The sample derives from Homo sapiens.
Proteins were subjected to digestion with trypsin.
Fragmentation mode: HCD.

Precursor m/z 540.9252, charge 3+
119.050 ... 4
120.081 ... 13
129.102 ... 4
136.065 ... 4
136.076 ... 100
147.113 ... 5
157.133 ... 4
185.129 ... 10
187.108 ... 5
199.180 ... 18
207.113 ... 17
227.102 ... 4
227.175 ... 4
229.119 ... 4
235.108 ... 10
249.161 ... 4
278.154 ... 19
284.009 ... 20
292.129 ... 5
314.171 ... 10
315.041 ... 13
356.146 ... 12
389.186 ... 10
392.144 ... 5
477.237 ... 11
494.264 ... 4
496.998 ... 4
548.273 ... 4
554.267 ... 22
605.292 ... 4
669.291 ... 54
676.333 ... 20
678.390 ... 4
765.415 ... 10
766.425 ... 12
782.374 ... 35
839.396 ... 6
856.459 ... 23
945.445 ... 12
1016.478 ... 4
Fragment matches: Y immonium at 136.08, y5 at 669.29, y6 at 782.37, y4 at 554.27, b6 at 676.33, y2 at 278.15, internal AY-28 at 207.11, F immonium at 120.08, y7 at 945.45, b4 at 477.24, internal AY at 235.11, b2 at 185.13, b3 at 314.17, y3-18 at 389.19, b7 at 839.40, internal YQ at 292.13, internal DFE at 392.14, y1 at 147.11, a2 at 157.13, y8 at 1016.48, b5 at 605.29, internal ID at 229.12, y1-18 at 129.10
Leading candidate: LAEYQAYIDFEMK
Certainty: 99%
Alternative assignments: none
Mods: none
Elemental formula: C75H109N15O23S
Calculated mass: 1619.7541 Da
Observed mass: 1619.754 Da